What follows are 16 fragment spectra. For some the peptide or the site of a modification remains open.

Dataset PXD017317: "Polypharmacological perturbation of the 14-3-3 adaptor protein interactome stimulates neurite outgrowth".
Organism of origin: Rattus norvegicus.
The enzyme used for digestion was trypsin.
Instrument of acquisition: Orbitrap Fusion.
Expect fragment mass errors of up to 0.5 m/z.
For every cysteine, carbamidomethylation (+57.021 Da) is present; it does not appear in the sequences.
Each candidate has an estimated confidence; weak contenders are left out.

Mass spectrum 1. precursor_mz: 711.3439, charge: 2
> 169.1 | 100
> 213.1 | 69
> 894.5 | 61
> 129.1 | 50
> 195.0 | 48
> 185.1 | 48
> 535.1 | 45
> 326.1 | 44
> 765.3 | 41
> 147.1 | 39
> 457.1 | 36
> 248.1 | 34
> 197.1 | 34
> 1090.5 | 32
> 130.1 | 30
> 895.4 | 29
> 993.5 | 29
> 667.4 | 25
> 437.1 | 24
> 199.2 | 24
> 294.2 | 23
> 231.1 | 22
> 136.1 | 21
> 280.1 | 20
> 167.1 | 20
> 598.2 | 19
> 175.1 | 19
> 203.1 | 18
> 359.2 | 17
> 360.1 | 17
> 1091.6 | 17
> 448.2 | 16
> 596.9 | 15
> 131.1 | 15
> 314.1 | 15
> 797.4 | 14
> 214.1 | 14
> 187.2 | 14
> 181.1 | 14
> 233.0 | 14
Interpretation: ETTPVEMVSAETK
Estimated probability: 99%
Explained peaks:
* 129.1 = y1-H2O
* 147.1 = y1
* 203.1 = a2
* 213.1 = b2-H2O
* 231.1 = b2
* 248.1 = y2
* 314.1 = b3-H2O
* 359.2 = y3-H2O
* 448.2 = y4
* 535.1 = y5
* 765.3 = y7
* 894.5 = y8
* 895.4 = y8 iso1
* 993.5 = y9
* 1090.5 = y10
* 1091.6 = y10 iso1

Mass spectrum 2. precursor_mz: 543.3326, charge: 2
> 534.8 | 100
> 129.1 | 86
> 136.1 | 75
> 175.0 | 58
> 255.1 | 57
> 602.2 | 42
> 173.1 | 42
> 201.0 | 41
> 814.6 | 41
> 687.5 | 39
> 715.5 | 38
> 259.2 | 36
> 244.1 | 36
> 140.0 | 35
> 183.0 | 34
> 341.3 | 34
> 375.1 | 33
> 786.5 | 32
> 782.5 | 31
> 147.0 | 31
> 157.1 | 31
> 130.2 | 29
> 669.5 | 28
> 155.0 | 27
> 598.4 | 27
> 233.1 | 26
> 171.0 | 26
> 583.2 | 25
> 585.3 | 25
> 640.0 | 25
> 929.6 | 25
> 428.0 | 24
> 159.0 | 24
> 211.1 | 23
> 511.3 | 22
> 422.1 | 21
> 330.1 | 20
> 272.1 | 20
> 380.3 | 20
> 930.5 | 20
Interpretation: RFLANLVPR
Estimated probability: 99%
Explained peaks:
* 129.1 = a1
* 157.1 = y1-H2O
* 175.0 = y1
* 272.1 = y2
* 585.3 = b5-NH3
* 598.4 = y5
* 602.2 = b5
* 669.5 = y6
* 715.5 = b6
* 782.5 = y7
* 814.6 = b7
* 929.6 = y8

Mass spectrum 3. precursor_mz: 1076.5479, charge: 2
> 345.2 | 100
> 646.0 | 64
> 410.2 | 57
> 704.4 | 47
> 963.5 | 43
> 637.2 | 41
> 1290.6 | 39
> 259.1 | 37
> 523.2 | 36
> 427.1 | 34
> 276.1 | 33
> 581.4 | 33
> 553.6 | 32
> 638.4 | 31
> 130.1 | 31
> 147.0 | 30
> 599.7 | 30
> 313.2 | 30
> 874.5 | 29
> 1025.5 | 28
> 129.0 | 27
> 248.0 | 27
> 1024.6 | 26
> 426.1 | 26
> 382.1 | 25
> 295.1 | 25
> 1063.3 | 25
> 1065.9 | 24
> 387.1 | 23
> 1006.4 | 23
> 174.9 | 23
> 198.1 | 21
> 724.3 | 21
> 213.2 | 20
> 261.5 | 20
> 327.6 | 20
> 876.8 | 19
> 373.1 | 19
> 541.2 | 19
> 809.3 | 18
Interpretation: EFQPPSQIAESTIHEIPTK
Estimated probability: 90%
Explained peaks:
* 129.0 = y1-H2O
* 147.0 = y1
* 248.0 = y2
* 259.1 = b2-H2O
* 345.2 = y3
* 387.1 = b3-H2O
* 724.3 = y6
* 874.5 = y16²⁺
* 1025.5 = y9

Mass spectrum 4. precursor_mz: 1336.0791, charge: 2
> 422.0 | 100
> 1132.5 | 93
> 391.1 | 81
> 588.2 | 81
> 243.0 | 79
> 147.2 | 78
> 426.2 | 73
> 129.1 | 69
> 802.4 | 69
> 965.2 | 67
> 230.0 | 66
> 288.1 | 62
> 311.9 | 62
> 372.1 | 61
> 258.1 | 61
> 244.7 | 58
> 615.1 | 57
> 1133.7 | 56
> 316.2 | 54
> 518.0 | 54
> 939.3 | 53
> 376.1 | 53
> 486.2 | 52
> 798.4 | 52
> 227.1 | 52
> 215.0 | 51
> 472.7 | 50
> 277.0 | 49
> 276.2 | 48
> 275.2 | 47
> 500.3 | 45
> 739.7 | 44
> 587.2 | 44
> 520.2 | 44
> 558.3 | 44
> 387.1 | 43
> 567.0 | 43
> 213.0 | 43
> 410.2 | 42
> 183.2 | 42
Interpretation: IGSMDELEEGESYVCSSDNFFKK
Estimated probability: 90%
Explained peaks:
* 147.2 = y1
* 230.0 = a3
* 258.1 = b3
* 275.2 = y2
* 486.2 = b5-H2O
* 798.4 = y6
* 1132.5 = y9

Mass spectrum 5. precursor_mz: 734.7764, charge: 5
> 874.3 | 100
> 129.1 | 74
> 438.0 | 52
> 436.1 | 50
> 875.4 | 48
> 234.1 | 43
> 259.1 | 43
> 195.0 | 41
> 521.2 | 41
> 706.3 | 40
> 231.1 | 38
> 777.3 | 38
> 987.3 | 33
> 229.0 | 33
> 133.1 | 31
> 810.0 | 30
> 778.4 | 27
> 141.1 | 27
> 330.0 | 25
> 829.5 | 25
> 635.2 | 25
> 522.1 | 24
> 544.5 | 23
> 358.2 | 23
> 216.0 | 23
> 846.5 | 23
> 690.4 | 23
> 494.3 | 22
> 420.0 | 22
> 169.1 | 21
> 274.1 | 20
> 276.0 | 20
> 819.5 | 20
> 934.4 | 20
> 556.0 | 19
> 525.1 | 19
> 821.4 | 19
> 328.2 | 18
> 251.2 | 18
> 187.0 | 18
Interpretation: QM(ox)VETELKLICCDILDVLDKHLIPAANTGESK
Estimated probability: 90%
Explained peaks:
* 129.1 = y1-H2O
* 216.0 = y2-H2O
* 234.1 = y2
* 259.1 = b2-NH3
* 276.0 = b2
* 358.2 = b3-NH3
* 420.0 = y4
* 494.3 = y10²⁺
* 521.2 = y5
* 635.2 = y6
* 706.3 = y7
* 777.3 = y8
* 874.3 = y9
* 875.4 = y9 iso1

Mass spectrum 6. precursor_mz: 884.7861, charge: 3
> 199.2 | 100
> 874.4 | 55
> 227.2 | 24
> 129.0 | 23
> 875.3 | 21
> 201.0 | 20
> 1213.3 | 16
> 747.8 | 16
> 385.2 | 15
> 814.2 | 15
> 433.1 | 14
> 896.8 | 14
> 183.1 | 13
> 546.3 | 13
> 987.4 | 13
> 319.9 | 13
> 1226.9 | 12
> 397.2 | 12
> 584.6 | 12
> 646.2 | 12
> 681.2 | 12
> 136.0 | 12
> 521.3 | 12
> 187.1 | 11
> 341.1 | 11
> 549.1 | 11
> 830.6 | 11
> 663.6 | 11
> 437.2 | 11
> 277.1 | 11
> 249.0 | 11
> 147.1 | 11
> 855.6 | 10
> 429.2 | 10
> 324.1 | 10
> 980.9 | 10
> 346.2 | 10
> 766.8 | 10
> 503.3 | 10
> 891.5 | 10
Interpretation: no reliable match

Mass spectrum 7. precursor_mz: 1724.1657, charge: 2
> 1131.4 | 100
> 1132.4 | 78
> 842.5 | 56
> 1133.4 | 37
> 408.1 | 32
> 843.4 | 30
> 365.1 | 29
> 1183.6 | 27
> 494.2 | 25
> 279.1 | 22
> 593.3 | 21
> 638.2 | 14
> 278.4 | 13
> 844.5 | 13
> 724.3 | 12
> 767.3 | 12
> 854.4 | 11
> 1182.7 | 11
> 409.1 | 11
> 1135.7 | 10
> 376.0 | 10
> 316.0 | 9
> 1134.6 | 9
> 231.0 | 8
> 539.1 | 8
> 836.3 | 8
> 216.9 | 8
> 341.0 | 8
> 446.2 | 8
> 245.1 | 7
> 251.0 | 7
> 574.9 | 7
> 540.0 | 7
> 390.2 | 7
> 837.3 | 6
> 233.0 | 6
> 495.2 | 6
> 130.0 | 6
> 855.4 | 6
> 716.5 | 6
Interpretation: not identified

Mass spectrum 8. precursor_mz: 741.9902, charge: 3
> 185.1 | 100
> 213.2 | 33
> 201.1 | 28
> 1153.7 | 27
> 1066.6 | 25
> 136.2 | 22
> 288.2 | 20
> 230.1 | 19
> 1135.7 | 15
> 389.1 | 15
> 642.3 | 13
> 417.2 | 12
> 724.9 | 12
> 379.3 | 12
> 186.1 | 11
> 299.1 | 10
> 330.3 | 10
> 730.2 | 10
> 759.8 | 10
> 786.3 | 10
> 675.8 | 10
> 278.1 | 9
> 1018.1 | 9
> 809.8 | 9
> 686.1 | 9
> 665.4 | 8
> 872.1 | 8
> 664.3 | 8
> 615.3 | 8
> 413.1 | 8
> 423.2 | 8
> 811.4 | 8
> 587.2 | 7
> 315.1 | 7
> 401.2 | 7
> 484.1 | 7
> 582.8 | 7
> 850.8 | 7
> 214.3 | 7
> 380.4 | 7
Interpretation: no peptide assigned

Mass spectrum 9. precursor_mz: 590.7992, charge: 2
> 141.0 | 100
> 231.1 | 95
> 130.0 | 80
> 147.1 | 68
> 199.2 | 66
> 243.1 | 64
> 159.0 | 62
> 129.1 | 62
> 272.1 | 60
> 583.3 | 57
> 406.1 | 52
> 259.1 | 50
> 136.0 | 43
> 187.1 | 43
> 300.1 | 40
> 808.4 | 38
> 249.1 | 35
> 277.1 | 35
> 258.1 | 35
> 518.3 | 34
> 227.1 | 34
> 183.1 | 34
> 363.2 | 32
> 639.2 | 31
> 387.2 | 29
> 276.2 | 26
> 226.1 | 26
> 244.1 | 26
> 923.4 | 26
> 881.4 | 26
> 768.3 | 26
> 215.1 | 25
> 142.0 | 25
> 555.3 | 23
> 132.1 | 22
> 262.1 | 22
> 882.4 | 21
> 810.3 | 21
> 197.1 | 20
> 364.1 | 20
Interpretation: LWIEFESEK
Estimated probability: 95%
Explained peaks:
* 129.1 = y1-H2O
* 147.1 = y1
* 159.0 = imm(W)
* 272.1 = a2
* 276.2 = y2
* 300.1 = b2
* 363.2 = y3
* 639.2 = y5
* 768.3 = y6
* 881.4 = y7

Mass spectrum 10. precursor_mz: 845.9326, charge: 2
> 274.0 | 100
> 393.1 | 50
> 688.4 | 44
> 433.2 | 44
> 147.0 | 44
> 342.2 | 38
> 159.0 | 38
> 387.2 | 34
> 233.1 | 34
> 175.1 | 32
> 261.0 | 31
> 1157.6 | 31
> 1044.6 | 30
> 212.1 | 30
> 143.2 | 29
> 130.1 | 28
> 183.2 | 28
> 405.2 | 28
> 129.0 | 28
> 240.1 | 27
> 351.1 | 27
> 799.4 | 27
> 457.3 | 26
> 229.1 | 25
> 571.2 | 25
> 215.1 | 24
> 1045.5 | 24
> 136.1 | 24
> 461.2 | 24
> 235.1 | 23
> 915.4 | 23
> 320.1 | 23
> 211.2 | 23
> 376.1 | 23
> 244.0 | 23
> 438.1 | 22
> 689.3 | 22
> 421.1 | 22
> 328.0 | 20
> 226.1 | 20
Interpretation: TGDFLIEVNNENVVK
Estimated probability: 95%
Explained peaks:
* 129.0 = y1-H2O
* 130.1 = y1-NH3
* 147.0 = y1
* 159.0 = b2
* 229.1 = y2-NH3
* 274.0 = b3
* 393.1 = a4
* 421.1 = b4
* 571.2 = y5-NH3
* 799.4 = y7-NH3
* 915.4 = y8
* 1044.6 = y9
* 1045.5 = y9 iso1
* 1157.6 = y10

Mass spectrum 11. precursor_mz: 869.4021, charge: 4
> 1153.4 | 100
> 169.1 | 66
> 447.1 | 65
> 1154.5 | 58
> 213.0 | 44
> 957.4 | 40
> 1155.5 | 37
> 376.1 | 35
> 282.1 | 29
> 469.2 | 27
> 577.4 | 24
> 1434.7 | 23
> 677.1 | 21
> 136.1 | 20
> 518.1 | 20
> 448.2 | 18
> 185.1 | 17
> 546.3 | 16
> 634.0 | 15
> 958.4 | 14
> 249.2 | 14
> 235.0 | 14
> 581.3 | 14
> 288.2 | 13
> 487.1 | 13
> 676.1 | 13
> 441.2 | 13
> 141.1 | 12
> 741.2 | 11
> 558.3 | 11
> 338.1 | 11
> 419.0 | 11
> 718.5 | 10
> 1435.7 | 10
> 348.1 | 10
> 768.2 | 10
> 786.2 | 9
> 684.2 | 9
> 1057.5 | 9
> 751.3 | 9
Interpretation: SGPGGISTESDCAFEPDYAVPALPVSEGMQHIR
Estimated probability: 90%
Explained peaks:
* 136.1 = imm(Y)
* 213.0 = y3²⁺
* 282.1 = b4-NH3
* 288.2 = y2
* 338.1 = b5-H2O
* 441.2 = a6
* 469.2 = b6
* 577.4 = y10²⁺
* 634.0 = y11²⁺
* 684.2 = y5
* 741.2 = y6
* 786.2 = b9
* 957.4 = y8
* 958.4 = y8 iso1
* 1153.4 = y10
* 1154.5 = y10 iso1
* 1434.7 = y13
* 1435.7 = y13 iso1

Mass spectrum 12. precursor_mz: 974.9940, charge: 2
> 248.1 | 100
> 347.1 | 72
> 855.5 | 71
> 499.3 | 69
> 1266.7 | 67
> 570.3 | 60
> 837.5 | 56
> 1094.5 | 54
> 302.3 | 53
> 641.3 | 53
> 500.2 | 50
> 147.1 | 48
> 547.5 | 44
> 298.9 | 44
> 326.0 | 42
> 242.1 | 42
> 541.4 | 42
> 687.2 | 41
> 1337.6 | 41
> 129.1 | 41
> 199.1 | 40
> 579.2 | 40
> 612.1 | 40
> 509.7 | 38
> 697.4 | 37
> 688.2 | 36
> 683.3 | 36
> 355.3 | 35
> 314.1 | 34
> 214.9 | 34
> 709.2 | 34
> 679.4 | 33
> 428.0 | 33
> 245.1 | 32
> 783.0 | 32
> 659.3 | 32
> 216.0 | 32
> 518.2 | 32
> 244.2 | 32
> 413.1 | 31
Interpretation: LPGSGEAAATPTMSMTVVTK
Estimated probability: 90%
Explained peaks:
* 129.1 = y1-H2O
* 147.1 = y1
* 248.1 = y2
* 347.1 = y3
* 355.3 = b4
* 541.4 = b6
* 547.5 = y5
* 612.1 = b7
* 683.3 = b8
* 855.5 = b10
* 1094.5 = y10
* 1266.7 = y12
* 1337.6 = y13

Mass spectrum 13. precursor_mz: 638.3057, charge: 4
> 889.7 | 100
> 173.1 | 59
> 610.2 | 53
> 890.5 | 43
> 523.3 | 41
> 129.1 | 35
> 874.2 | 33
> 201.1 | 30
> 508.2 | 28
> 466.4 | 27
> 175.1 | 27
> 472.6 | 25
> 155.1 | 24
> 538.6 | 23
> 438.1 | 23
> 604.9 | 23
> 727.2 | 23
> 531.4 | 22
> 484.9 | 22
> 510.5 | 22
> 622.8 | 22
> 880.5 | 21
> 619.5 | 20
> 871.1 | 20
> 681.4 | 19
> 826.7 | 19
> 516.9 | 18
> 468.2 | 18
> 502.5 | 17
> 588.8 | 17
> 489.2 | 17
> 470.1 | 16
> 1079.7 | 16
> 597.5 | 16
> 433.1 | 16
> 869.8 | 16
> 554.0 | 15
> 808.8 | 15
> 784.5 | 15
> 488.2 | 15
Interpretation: AETGNTAKPARPPSESSSTASSSSSR
Estimated probability: 90%
Explained peaks:
* 173.1 = a2
* 175.1 = y1
* 201.1 = b2
* 523.3 = y5
* 610.2 = y6
* 681.4 = y7
* 727.2 = y15²⁺
* 880.5 = y18-H2O²⁺
* 889.7 = y18²⁺
* 1079.7 = b11-H2O

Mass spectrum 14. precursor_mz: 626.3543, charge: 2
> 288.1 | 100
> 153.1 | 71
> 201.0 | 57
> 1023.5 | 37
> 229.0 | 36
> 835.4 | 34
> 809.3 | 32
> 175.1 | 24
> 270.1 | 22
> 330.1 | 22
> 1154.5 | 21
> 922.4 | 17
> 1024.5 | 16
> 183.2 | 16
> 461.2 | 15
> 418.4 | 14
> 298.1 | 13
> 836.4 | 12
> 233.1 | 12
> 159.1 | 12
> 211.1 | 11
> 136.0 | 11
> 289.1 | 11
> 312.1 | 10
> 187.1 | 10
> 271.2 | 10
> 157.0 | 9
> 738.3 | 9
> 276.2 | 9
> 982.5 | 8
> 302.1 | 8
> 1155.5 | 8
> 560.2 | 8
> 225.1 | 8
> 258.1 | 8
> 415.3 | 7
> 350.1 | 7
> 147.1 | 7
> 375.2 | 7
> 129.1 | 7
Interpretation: VGIFPISYVEK
Estimated probability: 90%
Explained peaks:
* 136.0 = imm(Y)
* 147.1 = y1
* 157.0 = b2
* 258.1 = y2-H2O
* 270.1 = b3
* 276.2 = y2
* 375.2 = y3
* 418.4 = y7²⁺
* 738.3 = y6
* 835.4 = y7
* 836.4 = y7 iso1
* 982.5 = y8

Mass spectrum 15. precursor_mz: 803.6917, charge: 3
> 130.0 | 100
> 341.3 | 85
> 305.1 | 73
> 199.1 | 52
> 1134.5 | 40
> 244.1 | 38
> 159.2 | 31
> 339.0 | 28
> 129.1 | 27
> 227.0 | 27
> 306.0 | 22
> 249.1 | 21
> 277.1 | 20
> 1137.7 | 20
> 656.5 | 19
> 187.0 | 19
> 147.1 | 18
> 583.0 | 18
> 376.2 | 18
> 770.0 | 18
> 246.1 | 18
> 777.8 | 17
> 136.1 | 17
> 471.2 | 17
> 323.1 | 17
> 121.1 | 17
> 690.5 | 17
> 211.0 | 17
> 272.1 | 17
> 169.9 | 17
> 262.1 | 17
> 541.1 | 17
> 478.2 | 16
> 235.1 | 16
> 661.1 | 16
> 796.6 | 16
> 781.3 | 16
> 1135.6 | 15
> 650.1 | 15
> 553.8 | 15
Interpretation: none found

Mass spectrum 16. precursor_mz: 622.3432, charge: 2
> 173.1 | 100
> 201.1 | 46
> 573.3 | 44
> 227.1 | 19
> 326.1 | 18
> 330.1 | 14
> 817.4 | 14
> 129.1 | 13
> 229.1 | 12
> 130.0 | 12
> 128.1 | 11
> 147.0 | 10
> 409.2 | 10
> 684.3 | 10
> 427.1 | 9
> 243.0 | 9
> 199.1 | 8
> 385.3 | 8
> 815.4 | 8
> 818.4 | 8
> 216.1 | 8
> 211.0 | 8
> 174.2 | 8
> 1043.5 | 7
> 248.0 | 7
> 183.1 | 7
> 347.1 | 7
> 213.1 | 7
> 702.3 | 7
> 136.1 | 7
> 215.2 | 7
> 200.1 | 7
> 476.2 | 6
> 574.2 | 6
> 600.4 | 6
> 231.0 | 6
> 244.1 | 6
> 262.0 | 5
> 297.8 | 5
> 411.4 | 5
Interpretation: TVEVLEPEVTK
Estimated probability: 99%
Explained peaks:
* 129.1 = y1-H2O
* 147.0 = y1
* 173.1 = a2
* 183.1 = b2-H2O
* 201.1 = b2
* 231.0 = y2-NH3
* 248.0 = y2
* 330.1 = b3
* 347.1 = y3
* 476.2 = y4
* 573.3 = y5
* 574.2 = y5 iso1
* 684.3 = y6-H2O
* 702.3 = y6
* 815.4 = y7
* 1043.5 = y9